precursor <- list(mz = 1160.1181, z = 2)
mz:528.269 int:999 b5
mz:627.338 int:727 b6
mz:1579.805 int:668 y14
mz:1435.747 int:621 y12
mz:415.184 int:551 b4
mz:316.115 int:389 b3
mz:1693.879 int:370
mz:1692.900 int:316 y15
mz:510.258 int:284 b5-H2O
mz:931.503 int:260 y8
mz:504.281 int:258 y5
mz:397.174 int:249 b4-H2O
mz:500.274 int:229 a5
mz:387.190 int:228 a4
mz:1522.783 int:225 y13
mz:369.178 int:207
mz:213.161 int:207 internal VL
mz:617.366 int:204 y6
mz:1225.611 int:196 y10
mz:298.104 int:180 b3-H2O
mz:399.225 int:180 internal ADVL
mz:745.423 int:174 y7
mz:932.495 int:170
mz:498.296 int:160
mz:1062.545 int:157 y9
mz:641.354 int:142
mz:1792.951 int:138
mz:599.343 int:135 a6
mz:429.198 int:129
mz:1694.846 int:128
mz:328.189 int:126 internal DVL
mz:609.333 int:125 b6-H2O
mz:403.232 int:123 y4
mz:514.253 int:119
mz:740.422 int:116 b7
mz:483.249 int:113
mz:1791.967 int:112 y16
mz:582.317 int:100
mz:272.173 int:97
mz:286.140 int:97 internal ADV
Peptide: EADVLVIGSPIYMWQITGQAK (99%)
Error: +10.2 ppm
Backbone bonds with an ion: 14 of 20
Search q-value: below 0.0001
Source protein: Iron-sulfur flavoprotein-related (MMP0500, Q6LZX3)
Organism: Methanococcus maripaludis
Observed mass: 2318.222 Da

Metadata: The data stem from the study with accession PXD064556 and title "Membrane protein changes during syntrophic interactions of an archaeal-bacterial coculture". The study covers Nitratidesulfovibrio vulgaris str. Hildenborough and Methanococcus maripaludis S2. Conditions of this sample: material: whole cells; medium: CCMA medium, anaerobic, 37 °C; time: stationary phase. Cleaved with trypsin. Spectra from Orbitrap Exploris 480, fragmentation method HCD.